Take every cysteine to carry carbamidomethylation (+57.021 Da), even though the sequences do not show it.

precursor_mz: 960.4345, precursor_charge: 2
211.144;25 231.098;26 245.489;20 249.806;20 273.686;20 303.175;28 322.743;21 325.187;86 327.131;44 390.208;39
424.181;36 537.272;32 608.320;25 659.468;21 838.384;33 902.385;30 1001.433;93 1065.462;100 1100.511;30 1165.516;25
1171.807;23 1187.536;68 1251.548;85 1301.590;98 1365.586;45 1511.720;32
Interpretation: ETNPLNSVYM(+15.99)M(+15.99)AFSGAR [secure]
Chemical formula: C81H126N22O28S2; Calculated mass: 1918.8553 Da; Intensity explained: 74%; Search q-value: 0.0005; From protein: DNA-directed RNA polymerase subunit beta' (rpoC2, B1XHW1); Position in protein: 121-137; Neutral mass: 1918.854 Da; Residues the ladder does not order: E1-T2, N3-L5, S7-V8, G15-R17
Fragment matches:
  1065.462 y9
  1301.590 y12-CH4SO
  325.187 internal NPL
  1251.548 y11
  1365.586 y12
  327.131 b3-H2O
  390.208 y4
  424.181 b4-H2O
  838.384 b8-NH3
  537.272 y5
  1511.720 y14-CH4SO
  902.385 y8
  1100.511 y10-CH4SO
  303.175 y3
  231.098 b2
  608.320 y6
  1165.516 b10
  211.144 internal PL

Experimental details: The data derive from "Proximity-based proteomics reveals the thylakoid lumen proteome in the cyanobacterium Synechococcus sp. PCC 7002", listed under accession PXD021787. Species in the dataset: Synechococcus sp. and Picosynechococcus sp. PCC 7002. Experimental condition: strain: PCC 7002; material: cells; medium: A+ medium, 37 °C, continuous light; treatment: biotin-phenol 2.5 mM 30 min then H2O2 10 mM 1 min (APEX2 labelling); extract: streptavidin enrichment of biotinylated proteins, on-bead trypsin digest. Digestion was done with trypsin. MS used: Q Exactive HF-X. Fragments with a clear isotope pattern were recalculated as singly charged ions.